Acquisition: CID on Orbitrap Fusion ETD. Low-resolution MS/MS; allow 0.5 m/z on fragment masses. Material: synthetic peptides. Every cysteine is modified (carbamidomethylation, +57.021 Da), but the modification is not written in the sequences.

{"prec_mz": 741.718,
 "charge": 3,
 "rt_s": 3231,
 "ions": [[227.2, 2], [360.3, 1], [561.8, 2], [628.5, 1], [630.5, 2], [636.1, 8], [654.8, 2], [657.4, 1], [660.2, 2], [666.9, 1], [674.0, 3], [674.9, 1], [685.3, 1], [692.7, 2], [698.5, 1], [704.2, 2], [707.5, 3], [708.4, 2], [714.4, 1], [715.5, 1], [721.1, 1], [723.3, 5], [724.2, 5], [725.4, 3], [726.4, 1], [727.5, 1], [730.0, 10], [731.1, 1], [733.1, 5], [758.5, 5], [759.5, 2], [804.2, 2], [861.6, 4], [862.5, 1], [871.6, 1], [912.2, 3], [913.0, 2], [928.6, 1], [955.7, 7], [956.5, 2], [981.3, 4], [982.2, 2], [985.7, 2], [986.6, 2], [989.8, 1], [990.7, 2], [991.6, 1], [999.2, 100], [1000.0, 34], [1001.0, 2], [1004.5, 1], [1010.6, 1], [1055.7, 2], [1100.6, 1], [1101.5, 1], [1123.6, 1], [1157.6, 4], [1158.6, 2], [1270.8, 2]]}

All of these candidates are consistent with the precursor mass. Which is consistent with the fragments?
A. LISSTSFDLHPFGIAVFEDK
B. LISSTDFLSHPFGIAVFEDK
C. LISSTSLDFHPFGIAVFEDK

Candidate B: LISSTDFLSHPFGIAVFEDK. The matched b and y ions number 12 for A, 15 for B and 13 for C.

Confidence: 0.99
Fragment annotation: b2 at 227.2; y13^2 at 730.0; b14^2 at 758.5; y14^2 at 804.2; y16^2 at 912.2; y17^2 at 955.7; y18^2 at 999.2